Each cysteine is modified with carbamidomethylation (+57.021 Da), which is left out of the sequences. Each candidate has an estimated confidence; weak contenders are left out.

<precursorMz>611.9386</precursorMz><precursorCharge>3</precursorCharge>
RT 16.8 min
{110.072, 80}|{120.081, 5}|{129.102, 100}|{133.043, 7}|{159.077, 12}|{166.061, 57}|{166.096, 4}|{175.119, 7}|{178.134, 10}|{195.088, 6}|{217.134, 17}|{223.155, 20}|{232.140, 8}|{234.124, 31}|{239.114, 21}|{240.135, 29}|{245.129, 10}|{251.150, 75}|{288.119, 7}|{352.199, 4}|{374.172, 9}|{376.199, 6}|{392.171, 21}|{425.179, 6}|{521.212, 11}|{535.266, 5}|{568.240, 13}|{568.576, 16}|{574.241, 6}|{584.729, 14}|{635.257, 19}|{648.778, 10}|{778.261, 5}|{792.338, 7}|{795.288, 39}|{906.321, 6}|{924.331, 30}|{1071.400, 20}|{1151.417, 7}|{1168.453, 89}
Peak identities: y1 (175.119), y2 (232.140), y3 (392.171), y4 (521.212), y5 (635.257), y6 (795.288), y7 (924.331), y8 (1071.400), y9 (1168.453), y9++ (584.729), y10++ (648.778), y13++ (792.338), y14+++ (574.241), b2 (251.150), b3 (352.199), y6-NH3 (778.261), y7-H2O (906.321), y9-NH3 (1151.417), a2 (223.155), TG internal (159.077), PF-CO internal (217.134), HT internal (239.114), PF internal (245.129), TGE internal (288.119), PFE internal (374.172), HTGE internal (425.179), immonium H (110.072), immonium F (120.081), immonium C(cam) (133.043)
Proposed sequence: IHTGEKPFECNECGR (almost certain, 99%)
Calculated monoisotopic mass: 1832.7934 Da | Precursor error: +0.3 ppm | Intensity explained: 67% | Backbone bonds with an ion: 13 of 14 | Neutral mass: 1832.794 Da

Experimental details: Recorded for this sample: run type: standard. For these spectra the fragmentation method was HCD. Material: synthetic peptides.